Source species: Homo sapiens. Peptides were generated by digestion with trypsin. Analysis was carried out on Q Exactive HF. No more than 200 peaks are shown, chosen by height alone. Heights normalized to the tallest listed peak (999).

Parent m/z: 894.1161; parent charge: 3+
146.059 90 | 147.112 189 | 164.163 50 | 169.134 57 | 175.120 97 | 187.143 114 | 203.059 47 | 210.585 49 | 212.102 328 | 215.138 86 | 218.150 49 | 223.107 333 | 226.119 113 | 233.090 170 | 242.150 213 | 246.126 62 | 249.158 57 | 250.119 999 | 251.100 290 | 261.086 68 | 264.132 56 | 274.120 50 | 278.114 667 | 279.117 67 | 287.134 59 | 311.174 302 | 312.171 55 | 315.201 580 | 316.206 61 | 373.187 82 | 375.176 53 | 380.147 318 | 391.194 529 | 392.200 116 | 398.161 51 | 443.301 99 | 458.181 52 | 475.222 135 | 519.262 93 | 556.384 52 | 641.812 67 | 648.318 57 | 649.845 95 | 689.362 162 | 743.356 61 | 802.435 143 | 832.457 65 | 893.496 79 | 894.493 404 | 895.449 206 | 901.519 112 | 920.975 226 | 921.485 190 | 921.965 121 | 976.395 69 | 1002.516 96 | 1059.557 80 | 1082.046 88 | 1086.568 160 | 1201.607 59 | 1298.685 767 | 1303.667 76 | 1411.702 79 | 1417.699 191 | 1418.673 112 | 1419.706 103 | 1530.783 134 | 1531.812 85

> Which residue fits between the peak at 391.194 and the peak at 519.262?
It works out to 128.068, which fits glutamine (Q) (residue mass 128.059).

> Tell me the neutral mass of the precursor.
Mass (neutral) 2679.326 Da, computed as (m/z − 1.00728) × 3.

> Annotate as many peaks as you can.
147.112 y1+, 212.102 int. PN, 218.150 y2+, 242.150 int. LQ, 250.119 a2+, 261.086 b2-NH3+, 278.114 b2+, 279.117 b2+ 13C, 311.174 int. PNV, 315.201 y3+, 316.206 y3+ 13C, 373.187 b3-H2O+, 391.194 b3+, 392.200 b3+ 13C, 443.301 y4+, 519.262 b4+, 556.384 y5+, 832.457 y7+, 920.975 y16++, 1303.667 y11+, 1417.699 y12+, 1530.783 y13+

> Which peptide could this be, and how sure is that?
  NYLQYGTPNVLNEDVQEM[+15.9949]LKPAK (confidence 0.99)

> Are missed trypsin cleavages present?
It has none.

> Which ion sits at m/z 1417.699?
The ion observed at m/z 1417.699 is y12+. It represents the last 12 residues (NEDVQEMLKPAK), charge 1+.

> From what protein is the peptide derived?
Beta-defensin 129 (DEFB129, Q9H1M3), residues 65 to 87.

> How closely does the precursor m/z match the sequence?
That is an error of +1.9 ppm, since the calculated m/z is 894.1144.